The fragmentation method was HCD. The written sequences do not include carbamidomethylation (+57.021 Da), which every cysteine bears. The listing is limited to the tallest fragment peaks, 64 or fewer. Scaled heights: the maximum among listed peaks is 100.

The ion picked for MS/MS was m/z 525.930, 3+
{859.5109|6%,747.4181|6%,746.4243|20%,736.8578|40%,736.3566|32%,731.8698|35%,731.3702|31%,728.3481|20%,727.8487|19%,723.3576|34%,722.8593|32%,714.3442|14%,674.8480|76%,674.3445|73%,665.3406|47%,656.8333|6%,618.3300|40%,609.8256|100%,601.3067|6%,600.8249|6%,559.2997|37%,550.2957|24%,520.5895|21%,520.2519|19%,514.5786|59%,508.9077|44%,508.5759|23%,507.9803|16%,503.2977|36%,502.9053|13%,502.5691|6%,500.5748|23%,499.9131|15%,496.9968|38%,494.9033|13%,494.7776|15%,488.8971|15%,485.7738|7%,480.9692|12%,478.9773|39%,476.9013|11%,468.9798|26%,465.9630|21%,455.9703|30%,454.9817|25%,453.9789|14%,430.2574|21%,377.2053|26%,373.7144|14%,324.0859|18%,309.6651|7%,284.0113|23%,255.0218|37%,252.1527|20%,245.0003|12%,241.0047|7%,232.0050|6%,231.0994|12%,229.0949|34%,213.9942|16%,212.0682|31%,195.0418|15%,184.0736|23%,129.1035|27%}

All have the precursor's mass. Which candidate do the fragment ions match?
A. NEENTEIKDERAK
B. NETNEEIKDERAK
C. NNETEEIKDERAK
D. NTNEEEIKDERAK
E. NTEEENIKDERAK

C, namely NNETEEIKDERAK.

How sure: 99%
Identified fragments:
| m/z | ion |
|---|---|
| 609.8256 | y10^2 |
| 674.8480 | y11^2+i |
| 674.3445 | y11^2 |
| 665.3406 | y11-18^2 |
| 618.3300 | y5 |
| 559.2997 | y9^2 |
| 503.2977 | y4 |
| 731.8698 | y12^2+i |
| 229.0949 | b2 |
| 723.3576 | y12-17^2+i |
| 722.8593 | y12-17^2 |
| 212.0682 | b2-17 |
| 731.3702 | y12^2 |
| 129.1035 | y1-18 |
| 550.2957 | y9-18^2 |
| 520.5895 | precursor-17^3+i |
| 430.2574 | y7^2 |
| 746.4243 | y6 |
| 252.1527 | y4^2 |
| 520.2519 | precursor-17^3 |
| 494.7776 | y8^2 |
| 373.7144 | y6^2 |
| 485.7738 | y8-18^2 |
| 309.6651 | y5^2 |
| 859.5109 | y7 |
| 600.8249 | y10-18^2 |
| 601.3067 | y10-17^2 |